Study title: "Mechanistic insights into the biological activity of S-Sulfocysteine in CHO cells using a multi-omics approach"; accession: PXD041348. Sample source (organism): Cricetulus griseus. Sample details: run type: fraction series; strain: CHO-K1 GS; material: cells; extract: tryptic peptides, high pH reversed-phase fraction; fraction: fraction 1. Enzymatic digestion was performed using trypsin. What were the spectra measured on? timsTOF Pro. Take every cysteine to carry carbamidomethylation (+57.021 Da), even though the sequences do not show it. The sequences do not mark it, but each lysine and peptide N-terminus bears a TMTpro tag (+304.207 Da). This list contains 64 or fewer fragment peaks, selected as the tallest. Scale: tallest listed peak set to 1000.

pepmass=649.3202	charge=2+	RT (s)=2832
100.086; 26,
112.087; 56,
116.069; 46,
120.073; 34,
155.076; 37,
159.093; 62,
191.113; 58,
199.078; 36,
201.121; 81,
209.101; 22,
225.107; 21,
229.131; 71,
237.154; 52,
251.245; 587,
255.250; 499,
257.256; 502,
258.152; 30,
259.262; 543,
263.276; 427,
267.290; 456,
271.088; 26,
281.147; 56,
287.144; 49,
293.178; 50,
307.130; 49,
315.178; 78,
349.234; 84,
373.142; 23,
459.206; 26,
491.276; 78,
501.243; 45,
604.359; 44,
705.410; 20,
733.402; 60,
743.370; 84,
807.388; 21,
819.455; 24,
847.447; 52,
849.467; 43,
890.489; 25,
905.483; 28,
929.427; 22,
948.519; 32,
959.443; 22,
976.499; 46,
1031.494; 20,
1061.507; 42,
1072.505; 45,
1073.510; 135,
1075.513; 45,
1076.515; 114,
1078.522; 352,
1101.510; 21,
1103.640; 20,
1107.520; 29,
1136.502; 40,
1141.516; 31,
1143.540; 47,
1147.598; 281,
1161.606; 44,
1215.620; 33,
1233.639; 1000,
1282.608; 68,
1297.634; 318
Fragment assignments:
* 112.087 = R-NH3 immonium
* 491.276 = b2
* 501.243 = y4-CH4SO
* 604.359 = b3
* 705.410 = a4
* 733.402 = b4
* 743.370 = y6-CH4SO
* 819.455 = a5
* 847.447 = b5
* 1297.634 = precursor
Proposed sequence: ADLENEM(+15.99)R [probable, 90%]
Modified residues: oxidation on M7; Molecular formula: C46[13C]7H89N13[15N]2O20S; Calculated mass: 1296.6305 Da; Precursor mass error: -3.5 ppm; Explained intensity: 11%; Backbone bonds with an ion: 4 of 7; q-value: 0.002; Order not shown by the fragments: A1-D2, E6-R8